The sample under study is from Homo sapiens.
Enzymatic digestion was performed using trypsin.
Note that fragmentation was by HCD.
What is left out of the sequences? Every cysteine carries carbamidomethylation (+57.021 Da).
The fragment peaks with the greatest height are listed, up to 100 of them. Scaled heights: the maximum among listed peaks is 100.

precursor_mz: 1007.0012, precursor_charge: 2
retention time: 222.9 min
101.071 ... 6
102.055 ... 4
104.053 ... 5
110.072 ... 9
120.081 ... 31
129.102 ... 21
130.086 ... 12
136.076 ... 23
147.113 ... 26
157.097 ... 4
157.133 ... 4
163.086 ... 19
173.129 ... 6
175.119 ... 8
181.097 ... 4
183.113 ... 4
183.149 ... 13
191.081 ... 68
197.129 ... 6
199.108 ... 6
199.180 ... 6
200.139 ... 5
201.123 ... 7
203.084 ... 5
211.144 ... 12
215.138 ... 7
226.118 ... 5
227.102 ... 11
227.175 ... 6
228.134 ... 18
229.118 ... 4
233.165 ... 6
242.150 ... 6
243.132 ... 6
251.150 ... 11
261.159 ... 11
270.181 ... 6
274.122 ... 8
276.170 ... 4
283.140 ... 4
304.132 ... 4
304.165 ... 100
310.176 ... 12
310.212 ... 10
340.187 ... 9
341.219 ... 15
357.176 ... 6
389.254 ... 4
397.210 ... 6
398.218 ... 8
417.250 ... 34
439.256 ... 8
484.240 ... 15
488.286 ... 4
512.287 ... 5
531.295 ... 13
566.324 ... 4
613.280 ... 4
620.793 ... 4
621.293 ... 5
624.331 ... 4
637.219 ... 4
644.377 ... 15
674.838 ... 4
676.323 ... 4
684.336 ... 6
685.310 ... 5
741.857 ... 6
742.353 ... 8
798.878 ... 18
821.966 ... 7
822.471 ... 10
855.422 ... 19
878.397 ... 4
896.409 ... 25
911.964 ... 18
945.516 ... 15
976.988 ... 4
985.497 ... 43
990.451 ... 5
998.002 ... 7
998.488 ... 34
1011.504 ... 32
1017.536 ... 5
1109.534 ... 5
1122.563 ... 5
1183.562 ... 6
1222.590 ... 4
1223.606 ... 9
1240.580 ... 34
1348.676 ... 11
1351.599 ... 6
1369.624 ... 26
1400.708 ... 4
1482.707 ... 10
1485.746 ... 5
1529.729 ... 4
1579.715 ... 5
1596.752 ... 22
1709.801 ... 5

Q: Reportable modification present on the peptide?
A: The answer is yes: carbamylation on the N-terminus.

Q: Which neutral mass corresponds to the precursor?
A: 2011.988 Da, obtained as 2 × (m/z − 1.00728).

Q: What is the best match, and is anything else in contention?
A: {"[+43.0058]-FLINLEGGDIREESSYK": "99%"}

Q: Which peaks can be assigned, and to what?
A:
147.113,y1
310.176,y2
397.210,y3
484.240,y4
613.280,y5
1011.504,y8
1183.562,y10
1240.580,y11
620.793,y11^2
1369.624,y12
685.310,y12^2
1482.707,y13
741.857,y13^2
1596.752,y14
798.878,y14^2
855.422,y15^2
911.964,y16^2
191.081,b1
304.165,b2
417.250,b3
531.295,b4
644.377,b5
1400.708,b12
129.102,y1-18
130.086,y1-17
1351.599,y12-18
1579.715,y14-17
163.086,a1
276.170,a2
389.254,a3
998.002,prec-18^2
998.488,prec-17^2
199.180,LI-28 internal
200.139,IN-28 internal
201.123,DI-28 internal
215.138,LE-28 internal
227.175,LI internal
228.134,IN internal
229.118,DI internal
243.132,LE internal
341.219,LIN internal
357.176,NLE internal
102.055,imm. E
120.081,imm. F
136.076,imm. Y
621.293,y11^2 M+1
742.353,y13^2 M+1

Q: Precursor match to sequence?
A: The deviation from the calculated m/z of 1006.9998 is +1.4 ppm.

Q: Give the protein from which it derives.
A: Isoleucine--tRNA ligase, mitochondrial (IARS2, Q9NSE4), residues 960 to 976.

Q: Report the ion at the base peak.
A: m/z 304.165 represents b2, namely the first 2 residues (FL), charge 1+.